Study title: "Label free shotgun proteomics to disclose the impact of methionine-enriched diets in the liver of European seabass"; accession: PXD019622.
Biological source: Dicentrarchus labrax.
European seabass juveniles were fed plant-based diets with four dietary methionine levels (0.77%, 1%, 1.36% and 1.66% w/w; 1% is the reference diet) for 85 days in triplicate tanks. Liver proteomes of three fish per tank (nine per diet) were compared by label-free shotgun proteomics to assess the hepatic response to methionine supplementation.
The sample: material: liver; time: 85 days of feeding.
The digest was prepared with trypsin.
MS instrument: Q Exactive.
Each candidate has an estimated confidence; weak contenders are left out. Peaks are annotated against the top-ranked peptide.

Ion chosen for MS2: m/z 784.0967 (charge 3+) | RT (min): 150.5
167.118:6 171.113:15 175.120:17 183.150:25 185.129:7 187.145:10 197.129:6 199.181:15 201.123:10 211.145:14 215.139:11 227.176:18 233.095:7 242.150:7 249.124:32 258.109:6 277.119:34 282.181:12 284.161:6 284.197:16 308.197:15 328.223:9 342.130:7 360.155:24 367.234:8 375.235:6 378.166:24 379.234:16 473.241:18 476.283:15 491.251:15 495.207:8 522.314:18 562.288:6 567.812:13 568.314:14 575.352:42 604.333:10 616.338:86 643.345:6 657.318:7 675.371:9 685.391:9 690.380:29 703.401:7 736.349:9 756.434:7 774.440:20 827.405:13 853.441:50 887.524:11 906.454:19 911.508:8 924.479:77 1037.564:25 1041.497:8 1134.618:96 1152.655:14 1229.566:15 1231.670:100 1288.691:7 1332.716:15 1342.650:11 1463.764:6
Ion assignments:
ion	m/z
int. VA	171.113
y(1)	175.120
int. PI-CO	183.150
int. AL	185.129
int. TL-CO	187.145
int. TL-H2O	197.129
int. LI-CO	199.181
int. VT	201.123
int. PI	211.145
int. TL	215.139
int. LI	227.176
int. MT	233.095
a(2)	249.124
b(2)	277.119
int. PIA	282.181
int. IVA	284.197
int. PPI	308.197
int. TLI	328.223
b(3)-H2O	360.155
y(3)	375.235
b(3)	378.166
int. PPIA	379.234
b(4)-H2O	473.241
y(4)	476.283
b(4)	491.251
y(10)++	567.812
y(10)++ iso1	568.314
y(5)	575.352
b(5)	604.333
y(11)++	616.338
b(6)-H2O	685.391
y(6)	690.380
b(6)	703.401
b(7)-H2O	756.434
b(7)	774.440
y(7)	853.441
b(8)	887.524
y(8)	924.479
y(9)	1037.564
y(10)	1134.618
y(11)	1231.670
y(12)	1332.716
y(13)	1463.764
Candidates, best first:
#1 FETLIVALMTPPIAYDVTSLR (prob. 0.99)
Formula: C109H176N24O31S; Matched intensity: 84%; Bond coverage: 18 of 20; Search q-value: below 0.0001; Neutral mass: 2349.268 Da; Order taken from the database: F1-E2, S19-L20